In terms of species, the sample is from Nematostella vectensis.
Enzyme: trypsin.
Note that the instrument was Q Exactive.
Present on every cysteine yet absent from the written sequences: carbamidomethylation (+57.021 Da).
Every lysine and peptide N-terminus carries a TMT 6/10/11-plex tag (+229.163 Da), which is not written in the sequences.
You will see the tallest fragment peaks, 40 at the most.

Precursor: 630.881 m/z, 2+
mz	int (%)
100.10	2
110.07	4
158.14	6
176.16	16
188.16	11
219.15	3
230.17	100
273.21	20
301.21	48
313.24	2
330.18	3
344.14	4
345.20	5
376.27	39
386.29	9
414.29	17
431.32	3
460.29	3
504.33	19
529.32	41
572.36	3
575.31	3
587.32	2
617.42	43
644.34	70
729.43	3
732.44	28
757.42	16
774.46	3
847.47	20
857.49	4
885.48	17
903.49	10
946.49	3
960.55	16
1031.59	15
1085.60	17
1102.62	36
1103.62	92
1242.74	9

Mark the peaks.
y1 +K = 376.27; y2 +Q = 504.33; y3 +L = 617.42; y4 +D = 732.44; y5 +D = 847.47; y6 +I = 960.55; b1 +A = 301.21; b2 +I = 414.29; b3 +D = 529.32; b4 +D = 644.34; b5 +L = 757.42; b6 +Q = 885.48; a1 = 273.21; a2 = 386.29; a5 = 729.43; a6 = 857.49; int(IDD) = 344.14; whole tag = 230.17

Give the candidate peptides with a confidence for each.
AIDDLQK - confident, 99%

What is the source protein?
Tetraspanin (NEMVEDRAFT_v1g36017, A7RLI5), residues 116 to 122.

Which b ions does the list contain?
b1, b2, b3, b4, b5 and b6.